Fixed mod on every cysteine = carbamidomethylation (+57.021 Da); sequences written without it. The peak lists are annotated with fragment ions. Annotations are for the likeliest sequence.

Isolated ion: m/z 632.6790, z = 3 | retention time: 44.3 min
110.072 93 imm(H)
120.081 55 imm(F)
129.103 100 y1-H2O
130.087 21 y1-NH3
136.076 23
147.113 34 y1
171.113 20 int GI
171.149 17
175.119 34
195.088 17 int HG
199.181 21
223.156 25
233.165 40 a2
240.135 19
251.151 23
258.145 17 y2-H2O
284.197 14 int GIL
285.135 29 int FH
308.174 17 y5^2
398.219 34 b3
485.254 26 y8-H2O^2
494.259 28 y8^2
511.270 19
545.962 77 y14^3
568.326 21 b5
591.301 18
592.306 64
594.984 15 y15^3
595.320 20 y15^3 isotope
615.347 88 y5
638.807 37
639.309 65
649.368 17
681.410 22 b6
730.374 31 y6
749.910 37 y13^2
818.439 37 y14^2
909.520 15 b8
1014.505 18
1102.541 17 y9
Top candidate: IFHGILIDEKDPNKEK (secure)
Modified residues: none; Theoretical neutral mass: 1895.0153 Da; Precursor error: -0.0 ppm; Intensity explained: 70%; Bonds covered: 10 of 15; Protein match: Tyrosine-protein kinase RYK (RYK, P34925); Residues whose order the peaks leave open: G4-I5, E9-K10, P12-E15

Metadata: The sample was obtained from Homo sapiens. The sample: material: bladder tissue; method: LC-MS/MS, Q Exactive HF. Protease for the digest: trypsin. Frag. method: HCD.